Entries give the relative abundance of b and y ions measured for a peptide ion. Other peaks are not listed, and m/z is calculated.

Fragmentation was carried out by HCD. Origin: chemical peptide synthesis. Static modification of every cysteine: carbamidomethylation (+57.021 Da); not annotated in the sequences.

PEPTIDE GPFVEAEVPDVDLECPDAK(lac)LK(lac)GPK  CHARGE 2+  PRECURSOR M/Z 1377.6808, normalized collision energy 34
147.113 51 y1
155.081 70 b2
244.166 50 y2
302.150 71 b3
401.218 56 b4
501.303 90 y4
730.341 71 b7
1097.620 100 y9

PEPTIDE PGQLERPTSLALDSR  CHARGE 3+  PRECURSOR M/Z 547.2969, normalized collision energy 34
155.081 17 b2
175.119 45 y1
262.151 100 y2
283.140 27 b3
490.262 7 y4
558.312 6 y10++
561.299 12 y5
622.833 11 y11++
679.375 35 y12++
681.368 7 b6
689.870 4 b13++
743.405 22 y13++
771.915 99 y14++
959.516 10 y9
966.500 5 b9

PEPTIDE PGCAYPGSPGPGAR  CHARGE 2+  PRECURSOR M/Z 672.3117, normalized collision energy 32
155.081 7 b2
175.119 14 y1
246.156 1 y2
303.178 1 y3
315.112 21 b3
386.149 19 b4
398.209 1 y9++
400.230 2 y4
457.252 1 y5
479.741 2 y10++
549.213 14 b5
554.305 9 y6
595.275 2 y12++
623.785 1 y13++
641.337 3 y7
646.265 1 b6
698.358 5 y8
790.319 1 b8
795.411 100 y9
944.393 1 b10
958.474 18 y10
1029.511 16 y11
1169.504 1 b13
1189.542 1 y12
1246.563 6 y13

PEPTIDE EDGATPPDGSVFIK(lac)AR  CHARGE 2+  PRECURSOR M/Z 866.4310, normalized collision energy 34
175.119 30 y1
245.077 2 b2
246.156 3 y2
302.098 4 b3
373.135 4 b4
446.272 8 y3
474.183 2 b5
559.356 5 y4
581.317 16 y10++
629.843 100 y11++
706.425 8 y5
805.493 5 y6
892.525 2 y7
949.547 25 y8
1064.573 13 y9
1161.626 41 y10
1258.679 78 y11
1359.727 5 y12

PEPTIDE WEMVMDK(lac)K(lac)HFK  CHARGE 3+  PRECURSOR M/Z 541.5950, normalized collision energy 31
147.113 100 y1
216.124 10 y3++
294.181 46 y2
316.129 56 b2
416.240 49 y5++
431.240 35 y3
447.170 16 b3
473.753 31 y6++
539.273 32 y7++
546.238 3 b4
588.808 36 y8++
631.356 29 y4
654.328 41 y9++
718.849 3 y10++
792.305 2 b6
831.472 29 y5
946.499 49 y6
992.422 6 b7
1077.540 73 y7
1176.608 12 y8

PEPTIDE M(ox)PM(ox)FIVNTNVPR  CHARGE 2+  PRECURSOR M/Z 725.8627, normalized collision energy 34
175.119 26 y1
272.172 41 y2
485.283 6 y4
700.374 42 y6
799.442 100 y7
912.526 65 y8
1059.595 77 y9